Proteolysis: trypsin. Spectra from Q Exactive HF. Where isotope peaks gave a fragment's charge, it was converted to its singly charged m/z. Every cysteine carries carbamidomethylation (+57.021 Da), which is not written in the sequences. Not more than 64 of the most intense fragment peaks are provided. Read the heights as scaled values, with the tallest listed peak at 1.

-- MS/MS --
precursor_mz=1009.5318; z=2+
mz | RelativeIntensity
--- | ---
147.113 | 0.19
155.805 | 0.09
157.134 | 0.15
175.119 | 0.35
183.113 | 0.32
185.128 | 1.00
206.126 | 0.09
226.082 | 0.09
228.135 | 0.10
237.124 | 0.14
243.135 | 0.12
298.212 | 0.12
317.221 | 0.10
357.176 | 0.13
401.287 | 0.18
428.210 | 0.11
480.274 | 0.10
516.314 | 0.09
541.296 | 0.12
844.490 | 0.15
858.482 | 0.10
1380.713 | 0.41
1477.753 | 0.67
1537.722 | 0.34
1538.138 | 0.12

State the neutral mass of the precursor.
Taking the proton mass 1.00728 off the m/z and then multiplying by 2 gives 2017.049 Da.

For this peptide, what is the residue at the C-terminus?
Arginine, R.

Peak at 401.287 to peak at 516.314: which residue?
A residue mass of 115.027, that of aspartate (D), matches the observed gap of 115.027.

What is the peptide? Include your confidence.
IALENPPEFYTNLDIIR
Est. probability: 99%

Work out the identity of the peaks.
157.13 -> a2, 175.12 -> y1, 185.13 -> b2, 228.14 -> internal NL, 243.14 -> internal LE, 298.21 -> b3, 357.18 -> internal LEN, 401.29 -> y3, 516.31 -> y4, 541.30 -> b5, 844.49 -> y7, 1380.71 -> y11

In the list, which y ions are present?
y1, y3, y4, y7 and y11.

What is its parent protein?
Arrestin-like N-terminal domain-containing protein (SMACR_05511, A0A8S9A1U3), residues 5 to 21.

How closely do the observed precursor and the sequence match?
Theoretical m/z 1009.5333; mass error -1.5 ppm.

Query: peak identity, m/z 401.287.
The ion y3 accounts for m/z 401.287: the last 3 residues (IIR), charge 1+.